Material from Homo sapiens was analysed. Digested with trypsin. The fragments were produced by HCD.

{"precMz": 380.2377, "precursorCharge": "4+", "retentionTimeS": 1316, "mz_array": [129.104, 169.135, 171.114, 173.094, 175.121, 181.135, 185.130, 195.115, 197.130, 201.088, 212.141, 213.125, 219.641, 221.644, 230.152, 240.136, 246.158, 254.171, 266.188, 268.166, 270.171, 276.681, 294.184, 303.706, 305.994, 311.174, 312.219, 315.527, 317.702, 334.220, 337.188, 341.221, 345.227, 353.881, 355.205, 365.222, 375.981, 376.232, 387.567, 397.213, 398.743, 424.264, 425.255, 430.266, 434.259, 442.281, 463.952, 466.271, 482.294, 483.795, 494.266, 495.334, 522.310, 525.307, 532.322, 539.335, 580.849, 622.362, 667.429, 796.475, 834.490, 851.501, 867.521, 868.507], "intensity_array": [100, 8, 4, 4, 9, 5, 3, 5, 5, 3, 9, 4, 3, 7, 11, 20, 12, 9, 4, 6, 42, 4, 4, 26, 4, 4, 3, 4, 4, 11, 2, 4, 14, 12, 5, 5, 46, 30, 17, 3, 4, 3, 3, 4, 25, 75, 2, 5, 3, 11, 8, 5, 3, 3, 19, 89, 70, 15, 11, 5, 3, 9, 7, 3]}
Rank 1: KTKPPVAEKPPVAR
Confidence: 99%
Modifications: none
Chemical formula: C69H120N20O18
Calculated monoisotopic mass: 1516.9089 Da
Error: +8.4 ppm
Explained intensity: 74%
Cleavages seen: 13 of 13
Measured neutral mass: 1516.922 Da
Residues whose order the peaks leave open: none
Annotated peaks: 169.135 int PV-CO | 171.114 b3-NH3++ | 173.094 int AE-CO | 175.121 y1+ | 195.115 int PP | 197.130 int PV | 201.088 int AE | 212.141 b2-H2O+ | 213.125 b2-NH3+ | 219.641 b4-NH3++ | 221.644 y4++ | 230.152 b2+ | 246.158 y2+ | 268.166 b5-NH3++ | 270.171 y5++ | 276.681 b5++ | 294.184 int PPV | 317.702 b6-NH3++ | 334.220 y6++ | 341.221 b3-NH3+ | 345.227 y3+ | 365.222 int PPVA | 375.981 precursor-NH3++++ | 376.232 precursor-NH3++++ iso1 | 387.567 y11+++ | 397.213 int PVAE | 398.743 y7++ | 425.255 y4-NH3+ | 430.266 y12+++ | 434.259 y8++ | 442.281 y4+ | 463.952 y13+++ | 483.795 y9++ | 494.266 int PPVAE | 522.310 y5-NH3+ | 525.307 int PVAEK | 532.322 y10++ | 539.335 y5+ | 580.849 y11++ | 622.362 int PPVAEK | 667.429 y6+ | 796.475 y7+ | 851.501 b8+ | 867.521 y8+